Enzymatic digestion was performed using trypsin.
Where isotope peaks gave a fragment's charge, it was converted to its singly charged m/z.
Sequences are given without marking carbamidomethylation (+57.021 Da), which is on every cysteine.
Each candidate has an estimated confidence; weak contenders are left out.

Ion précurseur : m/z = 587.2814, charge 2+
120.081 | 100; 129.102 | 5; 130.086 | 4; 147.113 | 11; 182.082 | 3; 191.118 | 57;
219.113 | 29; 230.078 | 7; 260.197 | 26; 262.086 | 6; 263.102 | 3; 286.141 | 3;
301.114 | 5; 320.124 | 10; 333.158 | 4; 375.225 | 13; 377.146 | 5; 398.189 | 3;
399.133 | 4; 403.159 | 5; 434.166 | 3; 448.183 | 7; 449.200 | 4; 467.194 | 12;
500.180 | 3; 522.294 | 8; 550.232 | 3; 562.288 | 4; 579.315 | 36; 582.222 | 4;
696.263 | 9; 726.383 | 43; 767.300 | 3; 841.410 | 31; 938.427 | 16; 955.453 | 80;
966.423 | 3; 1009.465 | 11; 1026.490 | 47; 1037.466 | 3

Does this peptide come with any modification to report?
No, none to report.

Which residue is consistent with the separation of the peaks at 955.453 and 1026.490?
A residue mass of 71.037, that of alanine (A), matches the observed gap of 71.037.

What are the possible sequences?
{"FANDFGFDIK": "99%"}

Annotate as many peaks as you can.
y1 = 147.113 | y2 = 260.197 | y3 = 375.225 | y4 = 522.294 | y5 = 579.315 | y6 = 726.383 | y7 = 841.410 | y8 = 955.453 | y9 = 1026.490 | b2 = 219.113 | b3 = 333.158 | b4 = 448.183 | y1-H2O = 129.102 | y1-NH3 = 130.086 | y5-NH3 = 562.288 | y8-NH3 = 938.427 | y9-NH3 = 1009.465 | a2 = 191.118 | int. ND = 230.078 | int. DF = 263.102 | int. AND = 301.114 | int. DFG = 320.124 | int. NDF = 377.146 | int. NDFG = 434.166 | int. DFGF = 467.194 | F immonium = 120.081

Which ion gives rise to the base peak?
The signal at m/z 120.081 is annotated F immonium: the immonium ion of phenylalanine.